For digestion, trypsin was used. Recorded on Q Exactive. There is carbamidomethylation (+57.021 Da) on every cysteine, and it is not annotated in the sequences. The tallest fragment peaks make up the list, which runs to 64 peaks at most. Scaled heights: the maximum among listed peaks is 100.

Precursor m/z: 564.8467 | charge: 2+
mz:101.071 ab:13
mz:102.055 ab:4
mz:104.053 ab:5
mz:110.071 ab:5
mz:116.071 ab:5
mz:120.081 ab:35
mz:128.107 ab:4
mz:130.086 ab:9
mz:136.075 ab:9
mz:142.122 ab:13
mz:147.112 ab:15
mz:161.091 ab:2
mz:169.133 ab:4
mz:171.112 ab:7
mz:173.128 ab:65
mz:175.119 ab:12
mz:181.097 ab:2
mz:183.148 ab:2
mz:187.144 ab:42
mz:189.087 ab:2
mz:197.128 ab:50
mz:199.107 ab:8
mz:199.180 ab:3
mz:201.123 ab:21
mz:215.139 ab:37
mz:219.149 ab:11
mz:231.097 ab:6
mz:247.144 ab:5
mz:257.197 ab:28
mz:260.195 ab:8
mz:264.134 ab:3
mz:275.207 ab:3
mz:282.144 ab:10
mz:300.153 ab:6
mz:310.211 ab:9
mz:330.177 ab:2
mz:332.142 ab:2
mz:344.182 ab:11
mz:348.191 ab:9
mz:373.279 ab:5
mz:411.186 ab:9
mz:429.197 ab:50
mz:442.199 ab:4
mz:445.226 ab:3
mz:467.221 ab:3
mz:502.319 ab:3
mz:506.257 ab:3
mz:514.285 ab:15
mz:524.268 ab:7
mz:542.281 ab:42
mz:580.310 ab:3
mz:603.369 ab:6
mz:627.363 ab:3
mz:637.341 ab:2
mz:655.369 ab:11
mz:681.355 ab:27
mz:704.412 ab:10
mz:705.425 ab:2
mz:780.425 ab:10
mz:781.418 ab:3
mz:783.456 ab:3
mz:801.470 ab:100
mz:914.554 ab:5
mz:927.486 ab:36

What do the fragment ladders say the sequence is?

The precursor ion (m/z 564.8467, charge 2+) has a neutral mass of 1127.679 Da.

With water plus a proton (19.018) as the starting point, the y ladder from the C-terminus reads:
y1 147.112: +128.094 = K
y2 260.195: +113.083 = L/I
y3 373.279: +113.084 = L/I
y4 502.319: +129.040 = E
y5 603.369: +101.050 = T
y6 704.412: +101.043 = T
y7 801.470: +97.058 = P
y8 914.554: +113.084 = L/I
Last y ion to whole peptide (MH+): 214.13 = possibly L/I + T

Reading from the N-terminal end, the b series starts at a proton (1.007):
b2 215.139: +214.132 = possibly L/I + T
b ion 627.363: +412.224 = a gap (residues unknown)

These steps get as far as [gap 214.132]LPTTELLK, leaving the gaps open. L is written for L/I.

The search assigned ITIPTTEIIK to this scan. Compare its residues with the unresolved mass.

IT weighs 214.132, for the gap of 214.132.
Its calculated mass is 1127.680 Da, and the precursor gives 1127.679.

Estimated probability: 0.99
Labelled peaks: 801.470 is y7 | 197.128 is b2-H2O | 429.197 is int. PTTE | 187.144 is a2 | 542.281 is int. PTTEI | 215.139 is b2 | 147.112 is y1 | 344.182 is int. TEI | 704.412 is y6 | 282.144 is int. PTT-H2O | 310.211 is b3-H2O | 130.086 is y1-NH3 | 260.195 is y2 | 603.369 is y5 | 300.153 is int. PTT | 373.279 is y3 | 914.554 is y8 | 102.055 is Imm-E | 627.363 is b6 | 502.319 is y4 | 783.456 is y7-H2O | 445.226 is int. TTEI | 332.142 is int. TTE
Probably co-isolated: TVFVTLYER/2 at m/z 564.31, with 175.119 is y1 | 201.123 is b2 | 348.191 is b3 | 467.221 is y3 | 580.310 is y4 | 681.355 is y5 | 780.425 is y6 | 927.486 is y7